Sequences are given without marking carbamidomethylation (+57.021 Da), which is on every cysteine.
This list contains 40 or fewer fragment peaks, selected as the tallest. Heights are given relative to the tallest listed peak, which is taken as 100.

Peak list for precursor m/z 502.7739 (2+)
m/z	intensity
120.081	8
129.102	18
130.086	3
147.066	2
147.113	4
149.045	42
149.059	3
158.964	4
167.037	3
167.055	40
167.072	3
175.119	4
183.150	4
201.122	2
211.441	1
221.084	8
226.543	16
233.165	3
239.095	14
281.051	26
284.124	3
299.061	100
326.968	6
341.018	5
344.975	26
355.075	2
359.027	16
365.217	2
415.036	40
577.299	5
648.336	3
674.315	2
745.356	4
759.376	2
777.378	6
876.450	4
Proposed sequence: KVEAPDAFK - strong, 90%
Mods: none | Molecular formula: C46H73N11O14 | Precursor error: -0.6 ppm | Matched intensity: 13% | Bonds covered: 6 of 8 | Protein match: Uncharacterized protein (FOMPIDRAFT_97285, S8ECV4) | Location: 241-249 | Residues whose order the peaks leave open: P5-D6, A7-F8
Peak annotations: immonium F = 120.081, y1-H2O = 129.102, y1-NH3 = 130.086, y1 = 147.113, y3 = 365.217, y5 = 577.299, y6 = 648.336, y7-H2O = 759.376, y7 = 777.378, y8 = 876.450

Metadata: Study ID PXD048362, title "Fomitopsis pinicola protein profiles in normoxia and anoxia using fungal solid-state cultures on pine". The sample derives from Fomitopsis pinicola. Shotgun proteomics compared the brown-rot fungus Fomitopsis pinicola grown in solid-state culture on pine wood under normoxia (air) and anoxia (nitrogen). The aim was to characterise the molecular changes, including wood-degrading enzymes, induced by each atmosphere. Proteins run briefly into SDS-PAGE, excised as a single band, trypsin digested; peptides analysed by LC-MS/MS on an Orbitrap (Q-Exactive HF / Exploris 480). Digestion enzyme: trypsin. Instrument of acquisition: Orbitrap Exploris 480.